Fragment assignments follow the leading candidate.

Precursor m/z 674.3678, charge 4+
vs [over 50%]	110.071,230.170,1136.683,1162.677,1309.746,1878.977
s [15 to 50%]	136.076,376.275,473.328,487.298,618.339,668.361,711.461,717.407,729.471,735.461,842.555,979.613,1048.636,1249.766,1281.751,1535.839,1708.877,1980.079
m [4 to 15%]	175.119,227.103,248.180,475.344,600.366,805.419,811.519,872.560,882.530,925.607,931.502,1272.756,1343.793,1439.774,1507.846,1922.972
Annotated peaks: 175.119 = y1 +R, 487.298 = y4 +VNV, 618.339 = y5 +M, 717.407 = y6 +V, 931.502 = y8 +DV, 668.361 = b3 +(+229.16)-FYQ, 805.419 = b4 +H, 1162.677 = b5 +K(+229.16), 1309.746 = b6 +F, 1535.839 = b8 +PE, 1878.977 = b11 +VED, 1281.751 = a6, 1507.846 = a8, 227.103 = internal PE, 110.071 = imm. H, 136.076 = imm. Y, 230.170 = cleaved tag
Call: (+229.16)-FYQHK(+229.16)FPEVEDVVMVNVR, confident, 99%
Modifications: a TMT 6/10/11-plex tag on the N-terminus and a TMT 6/10/11-plex tag on K5; Theoretical neutral mass: 2693.4405 Da; Mass error: +0.6 ppm; Matched intensity: 55%; Cleavages seen: 11 of 17; Order not fixed by the main ion series: F1-Q3, P7-E8, V9-E10, V15-V17

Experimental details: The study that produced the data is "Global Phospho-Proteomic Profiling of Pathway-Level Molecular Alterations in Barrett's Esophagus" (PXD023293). The biological material was derived from Homo sapiens. Sample details: material: esophageal biopsy; multiplexed: Barrett's esophagus, paired adjacent normal and non-Barrett's control biopsies. Proteolysis: trypsin. Measurements were performed with Q Exactive HF-X as the instrument. These are deconvoluted peaks, so an ion of higher charge, the precursor included, can appear at its 1+ m/z.